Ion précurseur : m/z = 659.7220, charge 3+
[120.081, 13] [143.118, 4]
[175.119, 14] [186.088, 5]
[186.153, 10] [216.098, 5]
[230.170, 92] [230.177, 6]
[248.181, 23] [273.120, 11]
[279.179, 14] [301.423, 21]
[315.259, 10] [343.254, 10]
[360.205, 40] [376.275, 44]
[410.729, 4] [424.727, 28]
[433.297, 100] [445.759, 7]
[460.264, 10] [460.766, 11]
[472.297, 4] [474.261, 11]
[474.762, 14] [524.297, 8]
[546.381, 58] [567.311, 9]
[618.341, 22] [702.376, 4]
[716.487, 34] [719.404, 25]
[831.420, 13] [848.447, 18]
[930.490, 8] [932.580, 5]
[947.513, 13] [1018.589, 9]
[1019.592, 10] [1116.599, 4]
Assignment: (tmt)-ARFDEVVSQGLLGK(tmt) (confident)
Mods: a TMT 6/10/11-plex tag on the N-terminus and a TMT 6/10/11-plex tag on K14 | Calculated mass: 1976.1461 Da | Explained intensity: 71% | Species: Mus musculus | Precursor neutral mass: 1976.144 Da | Order not fixed by the main ion series: A1-D4, V7-S8, G10-L11
Peak identities: 120.08 Imm-F, 186.09 int QG, 216.10 int SQ, 230.17 whole tag, 273.12 int SQG, 360.21 b4++, 376.28 y1, 424.73 b5++, 433.30 y2, 474.26 b6++, 546.38 y3, 567.31 b8++, 702.38 b4-NH3, 716.49 y5, 719.40 b4, 831.42 b5-NH3, 848.45 b5, 930.49 b6-NH3, 947.51 b6, 1116.60 b8-NH3

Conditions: The sample derives from Mus musculus. Sample conditions: run type: fraction series; material: hippocampus; time: 12 months of age; extract: RIPA-insoluble fraction (8 M urea, 2% SDS); tmt mix: wild type and N40K transgenic; fraction: 25. Peptides were produced with trypsin as the protease. These are HCD spectra acquired on Q Exactive HF.